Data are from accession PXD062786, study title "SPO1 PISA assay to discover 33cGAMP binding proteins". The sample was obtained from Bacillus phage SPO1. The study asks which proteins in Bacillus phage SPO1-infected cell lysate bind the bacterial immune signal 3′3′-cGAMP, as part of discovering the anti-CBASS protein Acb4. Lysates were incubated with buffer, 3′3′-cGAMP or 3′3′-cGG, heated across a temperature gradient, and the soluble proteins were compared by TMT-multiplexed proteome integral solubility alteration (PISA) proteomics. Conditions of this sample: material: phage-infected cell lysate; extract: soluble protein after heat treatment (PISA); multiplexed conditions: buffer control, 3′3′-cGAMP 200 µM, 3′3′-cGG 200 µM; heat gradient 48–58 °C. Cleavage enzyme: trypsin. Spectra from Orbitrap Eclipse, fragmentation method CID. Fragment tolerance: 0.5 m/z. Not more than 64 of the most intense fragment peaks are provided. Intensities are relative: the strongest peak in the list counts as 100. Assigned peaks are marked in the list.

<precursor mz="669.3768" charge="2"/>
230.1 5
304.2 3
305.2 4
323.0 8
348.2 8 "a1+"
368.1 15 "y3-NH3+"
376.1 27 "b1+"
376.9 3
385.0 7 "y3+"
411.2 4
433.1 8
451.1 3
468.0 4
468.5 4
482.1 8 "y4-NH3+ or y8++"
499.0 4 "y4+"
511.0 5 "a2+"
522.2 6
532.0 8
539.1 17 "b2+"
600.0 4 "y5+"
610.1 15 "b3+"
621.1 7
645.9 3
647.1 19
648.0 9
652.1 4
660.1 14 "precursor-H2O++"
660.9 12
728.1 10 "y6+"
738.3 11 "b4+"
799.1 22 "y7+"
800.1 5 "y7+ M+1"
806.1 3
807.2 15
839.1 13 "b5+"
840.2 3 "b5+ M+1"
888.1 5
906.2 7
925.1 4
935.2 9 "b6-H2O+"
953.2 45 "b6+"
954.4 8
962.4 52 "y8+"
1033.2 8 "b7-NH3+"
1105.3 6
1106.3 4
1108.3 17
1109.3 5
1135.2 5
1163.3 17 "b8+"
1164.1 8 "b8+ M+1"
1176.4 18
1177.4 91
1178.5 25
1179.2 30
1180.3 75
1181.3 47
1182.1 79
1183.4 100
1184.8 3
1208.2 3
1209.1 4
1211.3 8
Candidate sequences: {"[+304.2071]-AYAQTNPLR": "very strong, 99%"}
Molecular formula: C53[13C]7H97N15[15N]2O17
Theoretical neutral mass: 1336.7424 Da
Mass error: -2.5 ppm
Share of listed intensity explained: 33%
Bond coverage: 7 of 8
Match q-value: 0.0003
Observed mass: 1336.739 Da